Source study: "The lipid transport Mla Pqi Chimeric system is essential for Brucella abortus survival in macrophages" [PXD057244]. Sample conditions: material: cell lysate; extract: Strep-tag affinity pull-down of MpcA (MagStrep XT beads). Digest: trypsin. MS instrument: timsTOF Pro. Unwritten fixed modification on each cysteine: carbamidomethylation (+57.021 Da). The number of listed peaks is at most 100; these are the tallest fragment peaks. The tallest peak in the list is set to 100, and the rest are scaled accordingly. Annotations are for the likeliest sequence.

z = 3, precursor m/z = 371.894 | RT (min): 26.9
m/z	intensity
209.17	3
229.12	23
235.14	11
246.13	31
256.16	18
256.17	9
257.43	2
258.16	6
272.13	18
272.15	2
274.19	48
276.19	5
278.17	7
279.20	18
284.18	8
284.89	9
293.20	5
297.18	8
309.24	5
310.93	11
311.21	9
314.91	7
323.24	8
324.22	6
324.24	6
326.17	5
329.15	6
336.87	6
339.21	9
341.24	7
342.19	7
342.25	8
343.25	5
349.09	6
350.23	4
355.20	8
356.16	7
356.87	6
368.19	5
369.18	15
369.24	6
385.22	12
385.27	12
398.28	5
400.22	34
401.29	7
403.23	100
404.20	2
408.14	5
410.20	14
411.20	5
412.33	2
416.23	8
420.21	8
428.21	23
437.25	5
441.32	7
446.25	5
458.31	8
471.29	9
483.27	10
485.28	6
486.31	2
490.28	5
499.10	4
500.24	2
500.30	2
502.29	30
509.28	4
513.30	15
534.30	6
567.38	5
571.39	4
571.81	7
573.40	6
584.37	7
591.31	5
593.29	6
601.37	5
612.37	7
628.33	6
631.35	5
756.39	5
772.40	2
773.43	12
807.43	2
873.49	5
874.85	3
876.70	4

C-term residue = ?
R = arginine.

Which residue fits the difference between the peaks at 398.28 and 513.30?
Gap of 115.02 observed, consistent with residue mass 115.03 for aspartate (D).

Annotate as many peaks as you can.
274.19 y2 +VR, 403.23 y3 +E, 502.29 y4 +V, 601.37 y5 +V, 773.43 y7 +GD, 398.28 b4, 513.30 b5 +D, 612.37 b6 +V, 385.22 y3-H2O, 756.39 y7-NH3, 324.22 b3-NH3, 272.13 int(VGD), 400.22 int(KVGD)

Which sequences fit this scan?
1. LKVGDVVEVR 0.99

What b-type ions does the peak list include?
b4, b5 and b6.

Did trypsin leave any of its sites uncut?
1 missed: after K2.

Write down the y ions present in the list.
y2, y3, y4, y5 and y7.